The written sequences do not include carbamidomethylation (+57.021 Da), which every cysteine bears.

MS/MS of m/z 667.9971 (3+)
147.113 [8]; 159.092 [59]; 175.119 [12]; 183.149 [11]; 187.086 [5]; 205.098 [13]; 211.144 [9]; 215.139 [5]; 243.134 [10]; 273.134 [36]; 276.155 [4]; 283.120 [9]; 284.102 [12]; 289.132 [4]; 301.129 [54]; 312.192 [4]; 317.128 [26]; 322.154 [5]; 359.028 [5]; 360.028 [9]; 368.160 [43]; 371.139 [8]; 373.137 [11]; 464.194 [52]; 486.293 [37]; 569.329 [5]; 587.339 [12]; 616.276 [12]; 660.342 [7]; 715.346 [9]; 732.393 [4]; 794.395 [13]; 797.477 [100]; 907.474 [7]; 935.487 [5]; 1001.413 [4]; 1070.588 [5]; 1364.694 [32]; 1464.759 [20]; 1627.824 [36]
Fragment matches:
y1 +K	147.113
y2 +E	276.155
y4 +PI	486.293
y5 +T	587.339
y7 +PL	797.477
y9 +SW	1070.588
b3 +CGV	317.128
b6 +IGE	616.276
b7 +V	715.346
y5-H2O	569.329
b10-H2O	1001.413
a3	289.132
internal-PLT	312.192
Imm-W	159.092
Hits:
  CGVIGEVGCSWPLTPIEK, 0.99
PTMs: only the fixed ones
Error: -0.2 ppm
Share of listed intensity explained: 40%
Backbone bonds with an ion: 9 of 17
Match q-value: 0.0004
From protein: Phosphotriesterase-related protein (v1g177083, A7RFA1)
Residues: 165-182
Protein's organism: Nematostella vectensis
Order taken from the database: C1-V3, I4-E6, G8-C9, S10-W11, P12-L13, P15-I16

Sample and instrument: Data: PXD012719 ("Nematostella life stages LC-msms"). organism=Nematostella vectensis. Protease: trypsin. MS instrument: Q Exactive. These are deconvoluted peaks, so an ion of higher charge, the precursor included, can appear at its 1+ m/z.